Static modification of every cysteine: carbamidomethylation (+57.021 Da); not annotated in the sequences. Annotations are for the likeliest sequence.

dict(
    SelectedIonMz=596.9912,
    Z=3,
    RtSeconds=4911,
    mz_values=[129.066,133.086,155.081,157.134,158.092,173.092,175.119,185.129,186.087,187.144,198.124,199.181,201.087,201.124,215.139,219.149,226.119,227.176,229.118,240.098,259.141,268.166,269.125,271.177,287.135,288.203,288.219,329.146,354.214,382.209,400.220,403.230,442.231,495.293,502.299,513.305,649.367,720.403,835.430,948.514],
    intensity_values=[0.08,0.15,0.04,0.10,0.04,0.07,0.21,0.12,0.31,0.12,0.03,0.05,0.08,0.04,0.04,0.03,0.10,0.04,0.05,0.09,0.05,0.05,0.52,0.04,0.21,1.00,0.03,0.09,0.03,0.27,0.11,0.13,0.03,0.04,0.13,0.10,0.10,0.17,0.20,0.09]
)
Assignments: 175.119 (y1) | 288.203 (y2) | 403.230 (y3) | 502.299 (y4) | 649.367 (y5) | 720.403 (y6) | 835.430 (y7) | 948.514 (y8) | 186.087 (b2) | 287.135 (b3) | 400.220 (b4) | 513.305 (b5) | 271.177 (y2-NH3) | 269.125 (b3-H2O) | 382.209 (b4-H2O) | 495.293 (b5-H2O) | 158.092 (a2) | 259.141 (a3) | 155.081 (internal-AT-H2O) | 157.134 (internal-LA-CO) | 173.092 (internal-AT) | 185.129 (internal-LA) | 187.144 (internal-TI-CO) | 199.181 (internal-IL-CO) | 201.087 (internal-AE) | 201.124 (internal-LD-CO) | 215.139 (internal-TI) | 227.176 (internal-IL) | 229.118 (internal-LD) | 329.146 (internal-AEQ) | 442.231 (internal-LAEQ)
Peptide: (+43.01)-AATILAEQLDAFVDLR (85%); or anything else (15%)
Modified residues: carbamylation on the N-terminus; Molecular formula: C79H129N21O26; Calculated mass: 1787.9418 Da; Precursor error: +5.6 ppm; Share of listed intensity explained: 88%; Bond coverage: 12 of 15; Species: Vibrio anguillarum

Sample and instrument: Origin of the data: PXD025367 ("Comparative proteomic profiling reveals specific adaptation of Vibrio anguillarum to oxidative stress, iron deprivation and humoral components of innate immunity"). In terms of species, the sample is from Vibrio anguillarum. Proteins were proteolysed with trypsin. How were the spectra acquired? On Q Exactive, using HCD.